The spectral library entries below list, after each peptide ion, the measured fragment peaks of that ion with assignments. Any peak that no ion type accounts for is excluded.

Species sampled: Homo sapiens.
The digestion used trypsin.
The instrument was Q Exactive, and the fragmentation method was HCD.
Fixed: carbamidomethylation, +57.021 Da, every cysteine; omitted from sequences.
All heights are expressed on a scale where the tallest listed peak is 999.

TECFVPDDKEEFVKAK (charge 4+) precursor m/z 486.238
1. m/z 102.055, intensità 60 (imm(E))
2. m/z 120.081, intensità 365 (imm(F))
3. m/z 129.102, intensità 546 (y1-H2O+)
4. m/z 130.086, intensità 89 (y1-NH3+)
5. m/z 133.043, intensità 274 (imm(C(cam)))
6. m/z 147.113, intensità 129 (y1+)
7. m/z 200.139, intensità 59 (y2-H2O+)
8. m/z 201.123, intensità 541 (y2-NH3+)
9. m/z 203.103, intensità 420 (a2+)
10. m/z 213.087, intensità 150 (b2-H2O+)
11. m/z 218.150, intensità 251 (y2+)
12. m/z 231.098, intensità 291 (b2+)
13. m/z 280.111, intensità 390 (int CF-CO)
14. m/z 308.106, intensità 274 (int CF)
15. m/z 328.113, intensità 132 (int PDD)
16. m/z 346.245, intensità 151 (y3+)
17. m/z 365.201, intensità 61 (y9+++)
18. m/z 391.128, intensità 356 (b3+)
19. m/z 407.175, intensità 94 (int CFV)
20. m/z 435.894, intensità 268 (y11+++)
21. m/z 445.313, intensità 93 (y4+)
22. m/z 456.209, intensità 90 (int PDDK)
23. m/z 489.784, intensità 61 (y8++)
24. m/z 510.202, intensità 71 (a4+)
25. m/z 538.196, intensità 134 (b4+)
26. m/z 547.297, intensità 229 (y9++)
27. m/z 585.252, intensità 60 (int PDDKE)
28. m/z 592.381, intensità 111 (y5+)
29. m/z 604.811, intensità 210 (y10++)
30. m/z 644.332, intensità 144 (y11-H2O++)
31. m/z 653.337, intensità 999 (y11++)
32. m/z 702.870, intensità 92 (y12++)
33. m/z 714.294, intensità 84 (int PDDKEE)
34. m/z 721.424, intensità 129 (y6+)
35. m/z 850.465, intensità 213 (y7+)
36. m/z 978.560, intensità 57 (y8+)
37. m/z 1093.587, intensità 66 (y9+)
38. m/z 1208.616, intensità 72 (y10+)
Confidence in the match: 0.99

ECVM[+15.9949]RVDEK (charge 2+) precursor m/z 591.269
1. m/z 102.055, intensità 173 (a1+)
2. m/z 112.087, intensità 35 (imm(R-NH3))
3. m/z 129.102, intensità 826 (y1-H2O+)
4. m/z 130.086, intensità 327 (y1-NH3+)
5. m/z 147.113, intensità 573 (y1+)
6. m/z 258.145, intensità 999 (y2-H2O+)
7. m/z 262.085, intensità 37 (a2+)
8. m/z 272.070, intensità 233 (b2-H2O+)
9. m/z 276.155, intensità 916 (y2+)
10. m/z 290.080, intensità 254 (b2+)
11. m/z 371.138, intensità 101 (b3-H2O+)
12. m/z 391.181, intensità 138 (y3+)
13. m/z 490.249, intensità 34 (y4+)
14. m/z 494.747, intensità 138 (y8-CH4SO++)
15. m/z 518.237, intensità 32 (y8-NH3++)
16. m/z 526.746, intensità 196 (y8++)
17. m/z 559.268, intensità 989 (precursor-CH4SO++)
18. m/z 582.261, intensità 526 (precursor-H2O++)
19. m/z 646.353, intensità 110 (y5+)
20. m/z 729.388, intensità 208 (y6-CH4SO+)
21. m/z 793.384, intensità 154 (y6+)
22. m/z 828.456, intensità 347 (y7-CH4SO+)
23. m/z 842.381, intensità 867 (b7-CH4SO+)
24. m/z 888.366, intensità 304 (b7-H2O+)
25. m/z 892.455, intensità 206 (y7+)
26. m/z 906.378, intensità 729 (b7+)
27. m/z 971.424, intensità 193 (b8-CH4SO+)
28. m/z 1017.412, intensità 64 (b8-H2O+)
29. m/z 1035.422, intensità 210 (b8+)
Confidence in the match: 0.99

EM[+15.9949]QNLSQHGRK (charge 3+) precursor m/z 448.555
1. m/z 101.071, intensità 225 (imm(Q))
2. m/z 102.055, intensità 109 (a1+)
3. m/z 110.071, intensità 84 (imm(H))
4. m/z 129.102, intensità 652 (y1-H2O+)
5. m/z 130.086, intensità 111 (y1-NH3+)
6. m/z 147.112, intensità 202 (y1+)
7. m/z 213.087, intensità 72 (b2-CH4SO+)
8. m/z 249.151, intensità 226 (y4++)
9. m/z 259.075, intensità 458 (b2-H2O+)
10. m/z 356.695, intensità 557 (y6++)
11. m/z 360.235, intensità 264 (y3+)
12. m/z 413.238, intensità 410 (y7++)
13. m/z 470.258, intensità 377 (y8++)
14. m/z 480.271, intensità 67 (y4-NH3+)
15. m/z 497.294, intensità 421 (y4+)
16. m/z 525.283, intensità 235 (y9-H2O++)
17. m/z 525.776, intensità 999 (y9-NH3++)
18. m/z 534.288, intensità 259 (y9++)
19. m/z 625.353, intensità 77 (y5+)
20. m/z 712.381, intensità 353 (y6+)
Confidence in the match: 0.99